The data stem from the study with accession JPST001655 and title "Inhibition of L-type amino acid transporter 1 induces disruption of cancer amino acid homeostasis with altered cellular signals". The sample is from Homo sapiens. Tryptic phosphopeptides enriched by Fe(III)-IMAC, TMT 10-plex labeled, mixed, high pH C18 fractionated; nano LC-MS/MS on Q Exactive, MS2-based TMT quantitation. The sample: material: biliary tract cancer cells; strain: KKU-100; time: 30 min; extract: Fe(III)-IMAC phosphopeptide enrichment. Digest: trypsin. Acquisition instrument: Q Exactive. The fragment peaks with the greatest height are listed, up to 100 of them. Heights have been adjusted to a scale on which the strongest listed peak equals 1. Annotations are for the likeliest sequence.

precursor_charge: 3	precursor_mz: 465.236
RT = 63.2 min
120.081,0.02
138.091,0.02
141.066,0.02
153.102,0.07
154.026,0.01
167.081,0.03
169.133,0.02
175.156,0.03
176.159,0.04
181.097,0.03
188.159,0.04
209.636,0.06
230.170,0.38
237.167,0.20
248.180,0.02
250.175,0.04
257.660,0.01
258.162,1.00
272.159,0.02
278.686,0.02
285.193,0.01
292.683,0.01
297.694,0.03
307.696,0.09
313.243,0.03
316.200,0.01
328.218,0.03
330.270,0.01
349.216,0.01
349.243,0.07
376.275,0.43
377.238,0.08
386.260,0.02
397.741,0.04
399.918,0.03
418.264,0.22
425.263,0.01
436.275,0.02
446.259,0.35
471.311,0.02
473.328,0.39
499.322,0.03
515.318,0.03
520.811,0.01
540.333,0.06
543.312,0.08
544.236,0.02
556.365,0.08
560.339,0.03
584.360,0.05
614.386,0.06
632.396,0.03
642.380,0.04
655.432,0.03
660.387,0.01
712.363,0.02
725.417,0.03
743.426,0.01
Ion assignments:
m/z 376.275: y1 +K[TMT6plex]
m/z 473.328: y2 +P
m/z 237.167: y2(2+)
m/z 377.238: b1 +[TMT6plex]-F
m/z 544.236: b2 +S[Phospho]
m/z 556.365: y3-H3PO4
m/z 278.686: y3-H3PO4(2+)
m/z 655.432: y4-H3PO4
m/z 328.218: y4-H3PO4(2+)
m/z 446.259: b2-H3PO4
m/z 543.312: b3-H3PO4
m/z 642.380: b4-H3PO4
m/z 349.243: a1
m/z 120.081: imm F
m/z 230.170: tag ion
Plausible peptides:
1. [TMT6plex]-FS[Phospho]PVT[Phospho]PK[TMT6plex] | 99%
Modifications: a TMT 6/10/11-plex tag on the N-terminus, phosphorylation on S2, phosphorylation on T5 and a TMT 6/10/11-plex tag on K7
Bond coverage: 4 of 6
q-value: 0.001
Measured neutral mass: 1392.686 Da